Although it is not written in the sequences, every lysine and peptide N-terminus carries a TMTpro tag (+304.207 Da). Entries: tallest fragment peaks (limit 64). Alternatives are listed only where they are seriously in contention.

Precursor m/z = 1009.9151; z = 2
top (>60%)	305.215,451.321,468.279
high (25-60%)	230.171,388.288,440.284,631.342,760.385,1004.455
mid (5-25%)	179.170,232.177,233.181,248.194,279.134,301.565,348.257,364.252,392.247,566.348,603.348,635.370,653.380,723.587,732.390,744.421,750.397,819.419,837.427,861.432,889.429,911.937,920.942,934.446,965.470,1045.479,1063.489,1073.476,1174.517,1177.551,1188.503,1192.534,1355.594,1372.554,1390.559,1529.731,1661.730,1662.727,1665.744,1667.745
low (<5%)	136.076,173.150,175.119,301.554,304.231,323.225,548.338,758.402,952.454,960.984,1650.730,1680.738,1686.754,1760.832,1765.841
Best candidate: YYEEDS(ph)DS(ph)DK
Estimated confidence: 99%
Modified residues: phosphorylation on S6 and phosphorylation on S8; Formula: C68[13C]14H123N13[15N]4O37P2; Theoretical neutral mass: 2017.8092 Da; Intensity explained: 56%; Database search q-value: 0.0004; Taxon: Mus musculus; Measured neutral mass: 2017.816 Da; Order not fixed by the main ion series: S6-S8
Ions assigned: 136.08 is immonium Y | 305.22 is tag ion | 440.28 is a1+ | 451.32 is y1+ | 468.28 is b1+ | 548.34 is y2-H2O+ | 566.35 is y2+ | 603.35 is a2+ | 631.34 is b2+ | 635.37 is y3-H3PO4+ | 732.39 is a3+ | 750.40 is y4-H3PO4+ | 760.39 is b3+ | 861.43 is a4+ | 889.43 is b4+ | 1004.46 is b5+ | 1073.48 is b6-H3PO4+ | 1188.50 is b7-H3PO4+

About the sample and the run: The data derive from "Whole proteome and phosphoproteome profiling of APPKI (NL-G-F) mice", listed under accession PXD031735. In terms of species, the sample is from Mus musculus. Experimental condition: material: brain. The peptides result from digestion with trypsin. The measurements used Q Exactive HF as the mass spectrometer and HCD for fragmentation.